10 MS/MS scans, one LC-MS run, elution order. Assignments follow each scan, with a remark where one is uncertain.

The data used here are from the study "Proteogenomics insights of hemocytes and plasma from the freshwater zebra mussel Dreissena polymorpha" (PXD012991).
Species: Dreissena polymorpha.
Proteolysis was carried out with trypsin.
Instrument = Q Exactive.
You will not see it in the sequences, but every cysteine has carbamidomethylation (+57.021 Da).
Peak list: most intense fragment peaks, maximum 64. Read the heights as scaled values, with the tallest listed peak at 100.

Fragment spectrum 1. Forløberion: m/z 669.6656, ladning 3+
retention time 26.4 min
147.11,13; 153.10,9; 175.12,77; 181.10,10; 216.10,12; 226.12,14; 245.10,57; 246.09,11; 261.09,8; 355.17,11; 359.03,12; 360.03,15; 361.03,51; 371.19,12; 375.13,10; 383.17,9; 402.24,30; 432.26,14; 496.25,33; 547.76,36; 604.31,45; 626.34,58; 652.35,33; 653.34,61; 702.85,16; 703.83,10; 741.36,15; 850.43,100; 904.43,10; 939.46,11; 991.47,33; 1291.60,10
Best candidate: KNMEVISNVSYHGDKER via the M+1 peak
Confidence: 99%
Order not fixed by the main ion series: N2-V5, S7-V9, G13-D14, K15-E16
What each peak is: y1 (175.12), b2-NH3 (226.12), y6++ (371.19), internal NME (375.13), y3 (432.26), y5 (604.31), y12++ (702.85), y6 (741.36), y7 (904.43), y16++ (939.46), y8 (991.47), y11 (1291.60)

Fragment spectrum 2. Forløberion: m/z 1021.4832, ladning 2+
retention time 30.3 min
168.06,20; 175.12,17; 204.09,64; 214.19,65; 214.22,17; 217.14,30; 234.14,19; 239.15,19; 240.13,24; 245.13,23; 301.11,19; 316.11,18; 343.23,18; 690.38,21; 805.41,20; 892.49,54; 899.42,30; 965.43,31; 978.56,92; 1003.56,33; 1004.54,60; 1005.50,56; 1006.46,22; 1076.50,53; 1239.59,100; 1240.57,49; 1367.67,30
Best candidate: MINDAEKYAAEDEAQKSK via the M+1 peak
Confidence: 90%
Source protein: Uncharacterized protein (DPMN_156142, A0A9D4FP92)
Order not fixed by the main ion series: M1-I2, N3-E6, A10-E11, E13-K16, S17-K18
What each peak is: a2 (217.14), y2 (234.14), b2 (245.13), internal NDA (301.11), internal DAE (316.11), y6 (690.38), y7 (805.41), b8 (965.43), y9 (1005.50), y11 (1239.59), y12 (1367.67)

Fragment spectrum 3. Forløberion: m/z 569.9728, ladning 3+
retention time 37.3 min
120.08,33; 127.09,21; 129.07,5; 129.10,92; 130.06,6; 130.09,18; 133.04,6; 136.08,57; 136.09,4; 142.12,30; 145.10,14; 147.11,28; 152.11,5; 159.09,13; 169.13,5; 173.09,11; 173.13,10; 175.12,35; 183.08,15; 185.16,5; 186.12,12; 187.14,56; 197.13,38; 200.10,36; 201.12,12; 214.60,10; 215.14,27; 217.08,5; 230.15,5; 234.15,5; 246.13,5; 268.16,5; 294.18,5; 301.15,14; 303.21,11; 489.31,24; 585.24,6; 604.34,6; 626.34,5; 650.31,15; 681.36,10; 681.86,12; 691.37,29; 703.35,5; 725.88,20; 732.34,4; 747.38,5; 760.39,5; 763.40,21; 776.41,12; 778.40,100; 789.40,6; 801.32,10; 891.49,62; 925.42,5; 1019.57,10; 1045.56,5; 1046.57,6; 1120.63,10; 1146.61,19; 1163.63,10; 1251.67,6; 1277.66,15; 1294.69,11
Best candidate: none found

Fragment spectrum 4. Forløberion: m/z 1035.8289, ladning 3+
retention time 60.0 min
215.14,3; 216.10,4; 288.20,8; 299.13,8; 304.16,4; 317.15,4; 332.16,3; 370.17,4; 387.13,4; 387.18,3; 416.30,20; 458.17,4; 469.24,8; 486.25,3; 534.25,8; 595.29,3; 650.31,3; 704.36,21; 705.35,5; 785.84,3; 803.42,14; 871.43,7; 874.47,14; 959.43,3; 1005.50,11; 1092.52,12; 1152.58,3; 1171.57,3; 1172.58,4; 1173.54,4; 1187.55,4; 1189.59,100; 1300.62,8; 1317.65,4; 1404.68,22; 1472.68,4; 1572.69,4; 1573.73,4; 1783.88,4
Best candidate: ASGTAVDDNKLN[+0.9840]GNETLSQPSMAVGLTEER
Confidence: 85%
Source protein: Serine/threonine-protein phosphatase 6 regulatory subunit 3 (DPMN_013024, A0A9D4N859)
Order not fixed by the main ion series: A1-G3, A5-K10, L11-N12, G13-L17, G25-L26, T27-E28, E29-R30
What each peak is: internal TL (215.14), b3 (216.10), b4-H2O (299.13), y2 (304.16), b4 (317.15), b5-H2O (370.17), b6-H2O (469.24), y4 (534.25), y11++ (595.29), y12-H2O++ (650.31), y6 (704.36), y7 (803.42), y8 (874.47), b10 (959.43), y9 (1005.50), y10 (1092.52), y11-H2O (1171.57), y11-H2O M+1 (1172.58), b12 (1187.55), y11 (1189.59), y12-NH3 (1300.62), y12 (1317.65), y13 (1404.68)

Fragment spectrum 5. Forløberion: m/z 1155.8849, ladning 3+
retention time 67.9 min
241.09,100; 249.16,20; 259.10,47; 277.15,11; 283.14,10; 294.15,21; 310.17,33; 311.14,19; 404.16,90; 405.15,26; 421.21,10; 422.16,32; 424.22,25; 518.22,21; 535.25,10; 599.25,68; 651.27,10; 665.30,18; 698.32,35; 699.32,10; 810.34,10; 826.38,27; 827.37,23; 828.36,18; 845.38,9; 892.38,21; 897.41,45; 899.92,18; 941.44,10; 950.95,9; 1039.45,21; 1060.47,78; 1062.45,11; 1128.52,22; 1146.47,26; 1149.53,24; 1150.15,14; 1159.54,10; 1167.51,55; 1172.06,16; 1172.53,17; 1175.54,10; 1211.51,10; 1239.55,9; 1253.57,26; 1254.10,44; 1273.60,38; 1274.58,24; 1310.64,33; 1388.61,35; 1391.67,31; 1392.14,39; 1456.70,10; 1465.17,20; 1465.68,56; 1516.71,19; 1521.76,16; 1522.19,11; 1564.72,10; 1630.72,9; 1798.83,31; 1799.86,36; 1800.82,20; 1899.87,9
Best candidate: NGSYIFYIYAKEDTPANKDNVYAQVCEYK via the M+2 peak
Confidence: 99%
Source protein: Transglutaminase-like domain-containing protein (DPMN_165243, A0A9D4EVQ6)
Order not fixed by the main ion series: N1-S3, A10-D13, P15-A16, C26-E27, Y28-K29
What each peak is: b3-H2O (241.09), internal YI-CO (249.16), b3 (259.10), internal YI (277.15), internal PAN (283.14), y2 (310.17), internal FY (311.14), b4-H2O (404.16), b4-NH3 (405.15), y3-H2O (421.21), b4 (422.16), internal YIF (424.22), b5-NH3 (518.22), b5 (535.25), y4 (599.25), b6-NH3 (665.30), y5 (698.32), y6 (826.38), b7-H2O (827.37), b7-NH3 (828.36), b7 (845.38), y7 (897.41), y15++ (899.92), b8-NH3 (941.44), y8 (1060.47), precursor-NH3+++ (1149.53), y9 (1159.54), y20++ (1172.06), b10-NH3 (1175.54), y21++ (1253.57), y10 (1273.60), b23-H2O++ (1310.64), y11 (1388.61), y23++ (1391.67), y24-NH3++ (1456.70), y24++ (1465.17), y24++ M+1 (1465.68), y12 (1516.71), y25++ (1521.76), b13 (1564.72), y13 (1630.72), y15 (1798.83), y16 (1899.87)

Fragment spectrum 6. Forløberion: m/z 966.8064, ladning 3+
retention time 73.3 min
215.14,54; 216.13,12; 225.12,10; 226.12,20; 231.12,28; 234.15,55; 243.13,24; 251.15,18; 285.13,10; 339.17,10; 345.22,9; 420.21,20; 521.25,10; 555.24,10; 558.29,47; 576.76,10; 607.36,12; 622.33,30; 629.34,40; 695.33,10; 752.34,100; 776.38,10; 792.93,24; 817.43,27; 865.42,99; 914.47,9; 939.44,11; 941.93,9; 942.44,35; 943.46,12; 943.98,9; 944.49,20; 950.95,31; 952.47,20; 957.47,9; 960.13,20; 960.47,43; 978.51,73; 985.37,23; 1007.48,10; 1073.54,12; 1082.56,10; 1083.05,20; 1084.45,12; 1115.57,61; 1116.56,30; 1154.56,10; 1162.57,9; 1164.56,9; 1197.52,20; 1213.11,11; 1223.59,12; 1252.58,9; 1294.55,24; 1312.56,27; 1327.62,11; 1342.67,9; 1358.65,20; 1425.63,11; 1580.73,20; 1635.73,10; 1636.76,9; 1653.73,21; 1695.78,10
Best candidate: ELNDTCHDVLDLLDKHLIGSSTGESK via the M+2 peak
Confidence: 99%
Source protein: 14-3-3 protein epsilon (DPMN_015443, A0A9D4S663)
Order not fixed by the main ion series: E1-L2, N3-D4, H7-D8, L13-D14, G23-E24, S25-K26
What each peak is: a2 (215.14), y2-H2O (216.13), b2-H2O (225.12), y2 (234.15), b2 (243.13), internal HL (251.15), b3-H2O (339.17), y4 (420.21), y5 (521.25), b5-H2O (555.24), y11++ (558.29), y12++ (622.33), y7 (695.33), y8 (752.34), y15++ (792.93), y9 (865.42), b16-H2O++ (950.95), precursor-H2O+++ (960.13), precursor-NH3+++ (960.47), y10 (978.51), b8 (985.37), b17-H2O++ (1007.48), y20++ (1082.56), b9 (1084.45), y11 (1115.57), y21++ (1162.57), b10 (1197.52), y22++ (1213.11), b11-H2O (1294.55), b11 (1312.56), y24++ (1327.62), b12 (1425.63), b14-H2O (1635.73), b14 (1653.73)

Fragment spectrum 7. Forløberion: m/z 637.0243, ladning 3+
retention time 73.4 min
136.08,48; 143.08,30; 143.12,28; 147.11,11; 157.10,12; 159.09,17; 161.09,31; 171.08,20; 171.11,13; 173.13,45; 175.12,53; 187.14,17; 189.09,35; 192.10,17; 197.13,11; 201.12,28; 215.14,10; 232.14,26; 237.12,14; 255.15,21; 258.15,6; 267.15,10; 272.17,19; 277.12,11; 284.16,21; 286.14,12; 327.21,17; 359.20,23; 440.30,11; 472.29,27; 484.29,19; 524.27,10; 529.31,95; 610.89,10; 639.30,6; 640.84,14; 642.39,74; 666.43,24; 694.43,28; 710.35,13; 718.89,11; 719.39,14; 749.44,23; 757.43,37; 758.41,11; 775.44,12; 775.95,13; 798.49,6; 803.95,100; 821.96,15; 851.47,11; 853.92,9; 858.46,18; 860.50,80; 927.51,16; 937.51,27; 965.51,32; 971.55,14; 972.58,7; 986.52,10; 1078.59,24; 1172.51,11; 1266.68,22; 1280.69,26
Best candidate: STLGIRPPDLTDIGISPR via the M+1 peak
Confidence: 99%
Source protein: B box-type domain-containing protein (DPMN_094755, A0A9D4R2Y3)
Order not fixed by the main ion series: S1-T2, G4-R6, P7-D9
What each peak is: internal LG-CO (143.12), a2 (161.09), b2-H2O (171.08), internal LG (171.11), internal IS-CO (173.13), y1 (175.12), internal TL-CO (187.14), b2 (189.09), internal TL-H2O (197.13), internal IS (201.12), internal TL (215.14), y2-NH3 (255.15), internal GIS (258.15), y2 (272.17), b3-H2O (284.16), internal DIG (286.14), internal GIR (327.21), y3 (359.20), internal LGIR (440.30), y4 (472.29), y5 (529.31), internal PPDLTD (639.30), y12++ (640.84), y6 (642.39), b14++ (718.89), y7 (757.43), b15++ (775.44), b15++ M+1 (775.95), y15++ (803.95), y16-H2O++ (851.47), y8 (858.46), y16++ (860.50), b9 (937.51), y9 (971.55), b12 (1266.68), y12 (1280.69)

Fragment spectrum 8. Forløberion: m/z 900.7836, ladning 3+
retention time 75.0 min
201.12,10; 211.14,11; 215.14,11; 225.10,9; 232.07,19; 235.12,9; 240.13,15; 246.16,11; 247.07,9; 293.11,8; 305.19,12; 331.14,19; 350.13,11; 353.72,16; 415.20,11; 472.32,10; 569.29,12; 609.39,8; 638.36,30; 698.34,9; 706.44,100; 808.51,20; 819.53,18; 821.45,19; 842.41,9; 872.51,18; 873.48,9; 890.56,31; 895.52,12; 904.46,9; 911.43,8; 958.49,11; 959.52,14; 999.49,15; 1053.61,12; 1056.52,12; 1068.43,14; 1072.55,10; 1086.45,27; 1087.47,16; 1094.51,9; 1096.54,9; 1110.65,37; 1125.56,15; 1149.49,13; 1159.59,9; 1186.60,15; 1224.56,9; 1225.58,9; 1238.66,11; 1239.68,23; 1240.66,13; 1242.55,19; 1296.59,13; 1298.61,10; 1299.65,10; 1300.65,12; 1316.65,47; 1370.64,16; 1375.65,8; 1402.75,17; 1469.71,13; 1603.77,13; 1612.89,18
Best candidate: DQGFVDRSEDIIVEHSPQLLM[+15.9949]VR via the M+1 peak
Confidence: 50%
Not ruled out: DQGFVDRSEDIIVEHSPQ[+0.9840]LLM[+15.9949]VR 5%
What each peak is, assuming the first: y7-CH4SO (808.51), y7 (872.51), y8 (959.52), b10 (1149.49), b12 (1375.65), b14 (1603.77)

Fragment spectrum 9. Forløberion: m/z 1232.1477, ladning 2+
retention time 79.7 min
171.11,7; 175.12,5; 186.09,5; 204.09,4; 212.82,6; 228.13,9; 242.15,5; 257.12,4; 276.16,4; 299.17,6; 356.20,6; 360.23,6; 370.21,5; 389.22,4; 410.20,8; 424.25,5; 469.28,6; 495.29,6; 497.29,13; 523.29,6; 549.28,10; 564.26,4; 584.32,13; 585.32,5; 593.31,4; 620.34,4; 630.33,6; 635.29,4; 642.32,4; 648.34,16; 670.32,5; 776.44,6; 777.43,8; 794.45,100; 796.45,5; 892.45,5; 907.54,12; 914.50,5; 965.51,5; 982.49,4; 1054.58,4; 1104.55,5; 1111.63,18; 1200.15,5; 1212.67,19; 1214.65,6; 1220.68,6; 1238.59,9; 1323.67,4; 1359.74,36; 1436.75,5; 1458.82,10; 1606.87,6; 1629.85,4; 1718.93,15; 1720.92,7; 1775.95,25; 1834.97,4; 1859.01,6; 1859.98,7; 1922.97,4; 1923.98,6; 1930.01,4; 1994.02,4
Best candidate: GILNAAM[+15.9949]GPYVFTGFIPLSHNVK via the M+1 peak
Confidence: 80%
Not ruled out: GILN[+0.9840]AAM[+15.9949]GPYVFTGFIPLSHNVK 15%
Source protein: Sushi domain-containing protein (DPMN_100300, A0A9D4LH93)
What each peak is, assuming the first: b2 (171.11), internal NA (186.09), internal LN (228.13), internal NAA (257.12), internal LNA (299.17), y3 (360.23), internal LNAA (370.21), b5 (469.28), y4 (497.29), b6-NH3 (523.29), internal PLSHN (549.28), y5 (584.32), internal PLSHNV (648.34), b7-NH3 (670.32), y7-H2O (776.44), y7-NH3 (777.43), y7 (794.45), y8 (907.54), y10 (1111.63), y11 (1212.67), y12 (1359.74), y13 (1458.82), y15 (1718.93), y16 (1775.95), y17 (1922.97), y17 M+1 (1923.98), y18 (1994.02)

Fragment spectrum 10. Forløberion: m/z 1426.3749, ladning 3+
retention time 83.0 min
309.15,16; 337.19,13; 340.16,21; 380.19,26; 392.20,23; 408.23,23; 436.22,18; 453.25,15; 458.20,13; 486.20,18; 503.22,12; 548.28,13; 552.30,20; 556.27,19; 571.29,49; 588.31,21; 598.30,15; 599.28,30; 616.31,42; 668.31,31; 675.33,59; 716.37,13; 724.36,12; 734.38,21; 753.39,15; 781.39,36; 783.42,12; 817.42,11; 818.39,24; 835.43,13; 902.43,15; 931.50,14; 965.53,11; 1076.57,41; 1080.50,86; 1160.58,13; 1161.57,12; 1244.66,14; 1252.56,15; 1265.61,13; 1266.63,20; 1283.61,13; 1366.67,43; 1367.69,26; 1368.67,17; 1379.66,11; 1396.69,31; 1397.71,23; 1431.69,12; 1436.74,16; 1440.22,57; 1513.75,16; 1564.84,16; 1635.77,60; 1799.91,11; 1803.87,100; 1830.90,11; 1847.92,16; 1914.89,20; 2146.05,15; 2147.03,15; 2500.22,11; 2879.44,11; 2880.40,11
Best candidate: LGPNAYPFFFELPPNAPASVTLQPAPGDTGKPCGVDYELK via the M+2 peak
Confidence: 85%
Not ruled out: LGPNAYPFFFELPPN[+0.9840]APASVTLQPAPGDTGKPCGVDYELK via the M+1 peak 5%
Source protein: Arrestin C-terminal-like domain-containing protein (DPMN_134151, A0A9D4FWQ1)
Order not fixed by the main ion series: L1-A5, P7-E11, P13-A16, P17-V20, T21-Q23, P24-A25, P26-D28, G30-K31, P32-D36, Y37-K40
What each peak is, assuming the first: internal PPN (309.15), internal GPNA (340.16), internal PPNA (380.19), internal PFF (392.20), b5-NH3 (436.22), b5 (453.25), internal PPNAPA (548.28), y4 (552.30), internal PGDTGK (556.27), a6 (588.31), b6-H2O (598.30), b6-NH3 (599.28), b6 (616.31), internal PFFFE (668.31), y12-NH3++ (675.33), internal PFFFEL (781.39), y15++ (818.39), y17++ (902.43), y9 (1080.50), y11 (1265.61), b11 (1283.61), y12 (1366.67), b12-NH3 (1379.66), b12 (1396.69), y28-NH3++ (1431.69), y28++ (1440.22), y15 (1635.77), y17 (1803.87), y18-NH3 (1914.89), y20 (2146.05), y24 (2500.22), y28 (2879.44)